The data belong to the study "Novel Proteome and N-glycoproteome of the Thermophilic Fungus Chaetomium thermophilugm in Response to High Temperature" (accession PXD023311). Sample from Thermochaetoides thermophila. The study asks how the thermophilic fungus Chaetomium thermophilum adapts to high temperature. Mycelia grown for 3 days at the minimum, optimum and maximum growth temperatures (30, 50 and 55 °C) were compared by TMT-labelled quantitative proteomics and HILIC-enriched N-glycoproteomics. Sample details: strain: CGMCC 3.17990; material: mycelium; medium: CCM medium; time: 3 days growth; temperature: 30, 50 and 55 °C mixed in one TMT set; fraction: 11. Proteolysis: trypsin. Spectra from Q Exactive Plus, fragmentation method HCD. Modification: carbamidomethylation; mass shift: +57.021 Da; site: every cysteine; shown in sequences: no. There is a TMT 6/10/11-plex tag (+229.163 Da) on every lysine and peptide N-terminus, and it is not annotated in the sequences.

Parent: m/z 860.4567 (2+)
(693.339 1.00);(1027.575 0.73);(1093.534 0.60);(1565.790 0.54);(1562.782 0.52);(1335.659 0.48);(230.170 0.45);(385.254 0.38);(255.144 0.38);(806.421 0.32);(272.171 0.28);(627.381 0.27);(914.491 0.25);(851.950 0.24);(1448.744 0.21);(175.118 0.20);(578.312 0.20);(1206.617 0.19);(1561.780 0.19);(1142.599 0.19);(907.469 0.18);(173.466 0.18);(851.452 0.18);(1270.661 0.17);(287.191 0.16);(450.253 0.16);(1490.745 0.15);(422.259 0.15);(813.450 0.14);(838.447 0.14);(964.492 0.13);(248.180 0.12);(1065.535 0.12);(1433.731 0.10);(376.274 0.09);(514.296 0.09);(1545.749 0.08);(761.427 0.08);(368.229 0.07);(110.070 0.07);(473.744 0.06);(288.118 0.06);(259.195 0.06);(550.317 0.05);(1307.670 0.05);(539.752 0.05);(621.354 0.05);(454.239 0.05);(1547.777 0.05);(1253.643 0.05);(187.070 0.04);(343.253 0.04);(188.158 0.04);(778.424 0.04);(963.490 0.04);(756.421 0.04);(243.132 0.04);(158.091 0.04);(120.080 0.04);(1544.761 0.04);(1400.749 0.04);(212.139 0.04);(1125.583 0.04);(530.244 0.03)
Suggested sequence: GYQDITGEIELPR (99%)
Modifications: only the fixed ones | Formula: C73[13C]4H123N18[15N]O25 | Precursor mass error: -3.1 ppm | Explained intensity: 76% | Cleavages seen: 12 of 12 | Species: Chaetomium thermophilum
Identified fragments:
175.118: y1+
272.171: y2+
385.254: y3+
514.296: y4+
627.381: y5+
756.421: y6+
813.450: y7+
914.491: y8+
1027.575: y9+
1142.599: y10+
1270.661: y11+
1433.731: y12+
287.191: b1+
450.253: b2+
578.312: b3+
693.339: b4+
806.421: b5+
907.469: b6+
964.492: b7+
1093.534: b8+
1206.617: b9+
1335.659: b10+
1448.744: b11+
158.091: y1-NH3+
255.144: y2-NH3+
368.229: y3-NH3+
1125.583: y10-NH3+
1253.643: y11-NH3+
259.195: a1+
422.259: a2+
550.317: a3+
778.424: a5+
1065.535: a8+
1307.670: a10+
851.452: parent-H2O++
851.950: parent-NH3++
187.070: int(GE)
243.132: int(EI)
288.118: int(TGE)
230.170: whole tag